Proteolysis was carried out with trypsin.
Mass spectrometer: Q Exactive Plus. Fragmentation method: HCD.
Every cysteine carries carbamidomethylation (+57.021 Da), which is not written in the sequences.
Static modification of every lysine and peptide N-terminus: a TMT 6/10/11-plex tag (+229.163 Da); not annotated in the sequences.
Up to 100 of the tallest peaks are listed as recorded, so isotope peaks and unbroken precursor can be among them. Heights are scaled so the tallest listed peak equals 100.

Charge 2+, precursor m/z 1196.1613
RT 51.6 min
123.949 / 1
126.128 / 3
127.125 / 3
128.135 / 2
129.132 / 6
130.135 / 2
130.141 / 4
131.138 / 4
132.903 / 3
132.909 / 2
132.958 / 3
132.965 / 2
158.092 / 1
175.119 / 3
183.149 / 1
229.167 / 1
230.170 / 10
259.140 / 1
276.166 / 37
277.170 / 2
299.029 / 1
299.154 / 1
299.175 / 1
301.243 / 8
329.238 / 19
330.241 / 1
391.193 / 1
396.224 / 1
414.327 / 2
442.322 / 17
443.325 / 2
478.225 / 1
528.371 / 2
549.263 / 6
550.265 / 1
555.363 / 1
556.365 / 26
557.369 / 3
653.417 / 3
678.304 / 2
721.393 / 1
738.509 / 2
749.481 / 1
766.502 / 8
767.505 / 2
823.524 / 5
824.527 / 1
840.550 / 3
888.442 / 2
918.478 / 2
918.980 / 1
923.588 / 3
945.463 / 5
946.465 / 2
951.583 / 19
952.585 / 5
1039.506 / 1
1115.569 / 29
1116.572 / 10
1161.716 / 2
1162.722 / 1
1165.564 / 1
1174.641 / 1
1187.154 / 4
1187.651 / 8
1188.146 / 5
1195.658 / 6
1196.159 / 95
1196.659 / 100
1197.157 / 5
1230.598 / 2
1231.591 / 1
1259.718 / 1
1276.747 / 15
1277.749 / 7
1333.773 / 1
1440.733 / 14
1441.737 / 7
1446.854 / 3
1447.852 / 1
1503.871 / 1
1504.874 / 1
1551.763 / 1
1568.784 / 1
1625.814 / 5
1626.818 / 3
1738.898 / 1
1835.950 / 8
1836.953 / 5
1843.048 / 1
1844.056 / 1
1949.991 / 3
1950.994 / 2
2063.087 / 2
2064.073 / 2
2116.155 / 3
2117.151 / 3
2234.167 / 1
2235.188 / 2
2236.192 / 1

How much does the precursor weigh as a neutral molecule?
Taking the proton mass 1.00728 off the m/z and then multiplying by 2 gives 2390.308 Da.

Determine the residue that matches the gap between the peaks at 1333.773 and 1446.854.
The gap equals 113.081 and corresponds to leucine or isoleucine (L/I), which has a residue mass of 113.084.

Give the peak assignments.
1196.659 = parent²⁺ M+1, 1196.159 = parent²⁺, 276.166 = y2, 1115.569 = y11, 556.365 = b3, 329.238 = b1, 951.583 = b7, 442.322 = b2, 1276.747 = b10, 1440.733 = y14, 230.170 = tag ion, 1116.572 = y11 M+1, 766.502 = b5, 1187.651 = parent-NH3²⁺, 301.243 = a1, 1835.950 = y18, 1441.737 = y14 M+1, 1277.749 = b10 M+1, 129.132 = reporter, 549.263 = y5, 823.524 = b6, 1836.953 = y18 M+1, 945.463 = y9, 1188.146 = parent-NH3²⁺ M+1, 1625.814 = y16, 1197.157 = parent²⁺ M+2, 952.585 = b7 M+1, 130.141 = reporter, 131.138 = reporter, 1187.154 = parent-H2O²⁺, 2116.155 = b19, 175.119 = y1, 557.369 = b3 M+1, 1626.818 = y16 M+1, 1949.991 = y19, 923.588 = a7, 126.128 = reporter, 127.125 = reporter, 2117.151 = b19 M+1, 1446.854 = b12, 653.417 = b4, 1950.994 = y19 M+1, 1230.598 = y12, 888.442 = y8, 2064.073 = y20 M+1, 678.304 = y6, 414.327 = a2, 2063.087 = y20, 738.509 = a5, 528.371 = a3, 767.505 = b5 M+1, 1161.716 = b9, 443.325 = b2 M+1, 918.478 = y18²⁺, 128.135 = reporter, 277.170 = y2 M+1, 130.135 = reporter, 946.465 = y9 M+1, 478.225 = y4, 396.224 = internal PLGQ, 824.527 = b6 M+1, 1503.871 = b13, 918.980 = y18²⁺ M+1, 391.193 = y3, 1447.852 = b12 M+1, 1551.763 = y15-NH3, 330.241 = b1 M+1, 1231.591 = y12 M+1, 1333.773 = b11, 1738.898 = y17, 550.265 = y5 M+1, 259.140 = y2-NH3, 1568.784 = y15, 1259.718 = b10-NH3, 1843.048 = b16, 1162.722 = b9 M+1, 158.092 = y1-NH3, 1504.874 = b13 M+1, 1844.056 = b16 M+1, 749.481 = b5-NH3

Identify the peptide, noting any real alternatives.
VINPLGQPIDGLGPIEASDTR, probability 99%

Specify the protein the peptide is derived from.
ATP synthase subunit alpha (atpA, A0A6P1ZNI9), residues 107 to 127.